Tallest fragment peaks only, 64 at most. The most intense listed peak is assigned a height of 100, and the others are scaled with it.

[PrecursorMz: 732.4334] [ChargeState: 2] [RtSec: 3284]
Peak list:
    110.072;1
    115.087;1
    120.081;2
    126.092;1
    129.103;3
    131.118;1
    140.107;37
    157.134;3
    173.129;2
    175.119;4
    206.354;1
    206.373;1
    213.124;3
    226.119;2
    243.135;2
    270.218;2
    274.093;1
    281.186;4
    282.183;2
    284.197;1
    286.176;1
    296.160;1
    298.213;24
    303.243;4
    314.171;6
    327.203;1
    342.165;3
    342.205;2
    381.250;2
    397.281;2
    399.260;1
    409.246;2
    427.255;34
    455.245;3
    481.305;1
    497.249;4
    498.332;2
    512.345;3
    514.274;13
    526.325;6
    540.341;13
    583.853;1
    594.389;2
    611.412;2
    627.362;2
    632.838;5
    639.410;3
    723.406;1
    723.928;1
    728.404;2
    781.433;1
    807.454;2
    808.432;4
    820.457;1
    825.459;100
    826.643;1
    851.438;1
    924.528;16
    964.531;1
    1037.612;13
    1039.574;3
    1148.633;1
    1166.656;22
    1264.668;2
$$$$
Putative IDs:
1) LK(+56.03)ELVPTLPQNR	probable
Chemical formula: C66H114N18O19
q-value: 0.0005
From protein: DNA-binding protein inhibitor ID-1 (ID1, P41134)
Residues: 76-87
Precursor neutral mass: 1462.852 Da
Annotated peaks: y7 825.459; b3 427.255; b2 298.213; y10 1166.656; y8 924.528; b4 540.341; y4 514.274; y9 1037.612; internal-K(+56.03)E 314.171; internal-K(+56.03)ELV 526.325; y1 175.119; y7-NH3 808.432; y4-NH3 497.249; b2-NH3 281.186; b5 639.410; a4 512.345; y7-H2O 807.454; a5 611.412; internal-ELV 342.205; internal-EL 243.135; y6 728.404; internal-PQ 226.119; y5 627.362; a2 270.218; b3-H2O 409.246; internal-K(+56.03)E-H2O 296.160; a3 399.260; internal-K(+56.03)E-CO 286.176; p-NH3++ 723.928

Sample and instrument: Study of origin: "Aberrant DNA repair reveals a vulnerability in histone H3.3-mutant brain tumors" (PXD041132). The sample was sourced from Homo sapiens. Digest: trypsin. Tandem mass spectra were obtained on Q Exactive HF by means of HCD fragmentation.